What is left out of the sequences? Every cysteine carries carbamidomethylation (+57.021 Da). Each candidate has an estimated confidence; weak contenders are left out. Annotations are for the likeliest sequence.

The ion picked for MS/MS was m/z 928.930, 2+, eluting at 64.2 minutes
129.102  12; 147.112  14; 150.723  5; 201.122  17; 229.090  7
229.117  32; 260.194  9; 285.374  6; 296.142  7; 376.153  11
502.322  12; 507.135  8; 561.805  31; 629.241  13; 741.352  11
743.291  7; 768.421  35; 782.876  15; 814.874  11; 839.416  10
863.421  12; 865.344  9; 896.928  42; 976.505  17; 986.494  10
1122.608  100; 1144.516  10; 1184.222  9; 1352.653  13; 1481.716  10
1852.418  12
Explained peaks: 1122.61 y9, 896.93 precursor-CH4SO²⁺, 768.42 y6, 229.12 b2, 561.81 y9²⁺, 201.12 a2, 782.88 y13-CH4SO²⁺, 147.11 y1, 1352.65 y11, 502.32 y4, 129.10 y1-H2O, 741.35 y12²⁺, 376.15 b3, 814.87 y13²⁺, 1481.72 y12, 260.19 y2, 507.14 internal M[+15.9949]EDD
Suggested sequence: DLM[+15.9949]EDDPEKHEELLK
Estimated confidence: 99%
Modified residues: oxidation on M3; Elemental formula: C78H125N19O31S; Intensity explained: 74%; Backbone bonds with an ion: 8 of 14; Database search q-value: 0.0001; Organism: Mytilus edulis

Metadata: Organism(s): Mytilus edulis. The sample: material: digestive gland mitochondria; extract: phosphoprotein enrichment; treatment: normoxic control. Proteins were digested with trypsin. Spectrometer: Q Exactive.